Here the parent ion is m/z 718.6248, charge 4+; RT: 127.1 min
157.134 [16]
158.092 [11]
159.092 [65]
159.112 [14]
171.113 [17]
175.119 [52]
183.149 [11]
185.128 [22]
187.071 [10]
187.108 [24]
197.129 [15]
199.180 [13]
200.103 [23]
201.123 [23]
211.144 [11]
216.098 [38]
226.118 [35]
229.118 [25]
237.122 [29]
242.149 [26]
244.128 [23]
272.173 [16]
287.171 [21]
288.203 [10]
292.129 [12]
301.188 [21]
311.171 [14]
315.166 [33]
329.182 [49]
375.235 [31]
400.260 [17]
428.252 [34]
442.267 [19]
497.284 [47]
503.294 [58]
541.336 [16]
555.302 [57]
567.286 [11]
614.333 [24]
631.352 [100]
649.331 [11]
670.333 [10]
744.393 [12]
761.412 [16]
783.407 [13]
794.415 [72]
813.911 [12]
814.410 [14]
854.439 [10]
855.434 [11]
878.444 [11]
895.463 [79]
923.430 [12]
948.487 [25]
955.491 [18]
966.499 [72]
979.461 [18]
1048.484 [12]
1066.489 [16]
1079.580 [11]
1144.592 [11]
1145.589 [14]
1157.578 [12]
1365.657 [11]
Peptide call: VSGALIDANQTAAHGLSWLATYQQSLR
Posterior probability: 50%
Other contenders: VSGALLDANQTAAHGLSWLATYQQSLR - 50%
Mass alone cannot separate the I and L versions.
Observed mass: 2870.470 Da
Explained peaks under the best match: int(AL-CO) = 157.134 | y1-NH3 = 158.092 | imm W = 159.092 | a2 = 159.112 | int(GL) = 171.113 | y1 = 175.119 | int(AL) = 185.128 | int(DA) = 187.071 | b2 = 187.108 | int(LS) = 201.123 | int(QS) = 216.098 | b3-H2O = 226.118 | int(ID) = 229.118 | int(GAL) = 242.149 | b3 = 244.128 | a4 = 287.171 | y2 = 288.203 | int(YQ) = 292.129 | int(QSL-H2O) = 311.171 | b4 = 315.166 | int(QSL) = 329.182 | y3 = 375.235 | b5 = 428.252 | y4 = 503.294 | b6 = 541.336 | y5 = 631.352 | y6 = 794.415 | y7-NH3 = 878.444 | y7 = 895.463 | y8-H2O = 948.487 | y8 = 966.499 | y9 = 1079.580

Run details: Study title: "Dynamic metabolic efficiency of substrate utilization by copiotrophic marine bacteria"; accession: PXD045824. Organisms in this study: Alteromonas macleodii and Ruegeria pomeroyi DSS-3. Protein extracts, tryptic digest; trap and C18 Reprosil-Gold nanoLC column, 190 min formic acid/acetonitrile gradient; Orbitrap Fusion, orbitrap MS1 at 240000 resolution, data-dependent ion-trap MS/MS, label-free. Recorded for this sample: strain: DSS-3; material: cells; medium: glucose + acetate. Peptides were produced with trypsin as the protease. The instrument used was Orbitrap Fusion.